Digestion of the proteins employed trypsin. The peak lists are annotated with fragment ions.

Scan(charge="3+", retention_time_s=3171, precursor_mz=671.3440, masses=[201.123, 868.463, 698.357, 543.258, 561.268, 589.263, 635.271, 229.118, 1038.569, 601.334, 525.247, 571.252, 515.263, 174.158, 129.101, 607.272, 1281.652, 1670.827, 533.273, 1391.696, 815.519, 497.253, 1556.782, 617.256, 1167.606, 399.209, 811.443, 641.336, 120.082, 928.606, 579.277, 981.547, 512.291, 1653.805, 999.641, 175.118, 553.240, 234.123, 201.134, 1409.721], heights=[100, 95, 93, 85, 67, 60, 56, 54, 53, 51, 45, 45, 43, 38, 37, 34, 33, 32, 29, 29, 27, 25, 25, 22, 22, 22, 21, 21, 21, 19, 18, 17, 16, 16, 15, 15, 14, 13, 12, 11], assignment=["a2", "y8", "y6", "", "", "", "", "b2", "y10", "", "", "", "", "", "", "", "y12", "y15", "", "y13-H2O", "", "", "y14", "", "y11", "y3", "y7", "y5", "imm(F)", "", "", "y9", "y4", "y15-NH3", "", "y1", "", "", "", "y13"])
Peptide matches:
1. DLINFQNEGLGIGEISHR, probability 99%
Formula: C87H138N26O29 | Mass error: -1.1 ppm | Intensity explained: 48% | Cleavages seen: 15 of 17 | Neutral mass: 2011.010 Da | Order not shown by the fragments: D1-L2, S16-H17